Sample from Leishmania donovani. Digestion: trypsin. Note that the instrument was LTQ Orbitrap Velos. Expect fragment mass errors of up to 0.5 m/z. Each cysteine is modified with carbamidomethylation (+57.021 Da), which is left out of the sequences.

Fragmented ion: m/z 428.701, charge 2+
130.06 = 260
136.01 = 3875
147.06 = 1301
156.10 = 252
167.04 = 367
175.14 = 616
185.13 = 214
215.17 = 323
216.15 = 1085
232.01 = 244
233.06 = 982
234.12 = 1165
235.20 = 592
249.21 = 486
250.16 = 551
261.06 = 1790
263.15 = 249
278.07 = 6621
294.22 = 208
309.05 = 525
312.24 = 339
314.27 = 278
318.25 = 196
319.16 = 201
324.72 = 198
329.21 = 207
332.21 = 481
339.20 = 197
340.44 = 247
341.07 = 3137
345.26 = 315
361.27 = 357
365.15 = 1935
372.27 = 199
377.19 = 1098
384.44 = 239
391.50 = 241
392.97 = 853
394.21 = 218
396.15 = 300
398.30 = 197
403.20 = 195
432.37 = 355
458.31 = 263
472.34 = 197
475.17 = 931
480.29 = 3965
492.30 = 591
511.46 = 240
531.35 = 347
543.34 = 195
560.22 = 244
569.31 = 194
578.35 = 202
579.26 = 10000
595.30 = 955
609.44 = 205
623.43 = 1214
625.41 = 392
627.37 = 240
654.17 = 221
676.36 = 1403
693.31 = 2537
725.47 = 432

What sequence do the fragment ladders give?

Converting the precursor at m/z 428.701 (2+) to neutral mass gives 855.387 Da.

y ladder, read from the C-terminal end, beginning with water plus a proton (19.018):
y1 147.06: +128.04 = K/Q
y2 234.12: +87.06 = S
y3 365.15: +131.03 = M
y4 480.29: +115.14 = D
y5 579.26: +98.97 = V
y6 693.31: +114.05 = N
Going from the last y ion to the whole peptide (MH+): 163.08 = Y

b ions: N-terminus first, starting mass one proton (1.007):
b2 278.07: +277.06 = a gap that fits N + Y (order open)
b3 377.19: +99.12 = V
b4 492.30: +115.11 = D
From the last b ion to the whole peptide (MH+ - H2O): 346.08 = a gap that fits C(+57.02) + W (order open)

Match = YNVDMSK, mass (calc.) = 855.380 Da. The steps do not tell K from Q, so the letters chosen there are not shown by the ladders.

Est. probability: 0.99
What each peak is:
* 147.06 = y1
* 234.12 = y2
* 365.15 = y3
* 480.29 = y4
* 579.26 = y5
* 693.31 = y6
* 278.07 = b2
* 377.19 = b3
* 492.30 = b4
* 130.06 = y1-NH3
* 216.15 = y2-H2O
* 676.36 = y6-NH3
* 261.06 = b2-NH3
* 475.17 = b4-NH3
* 250.16 = a2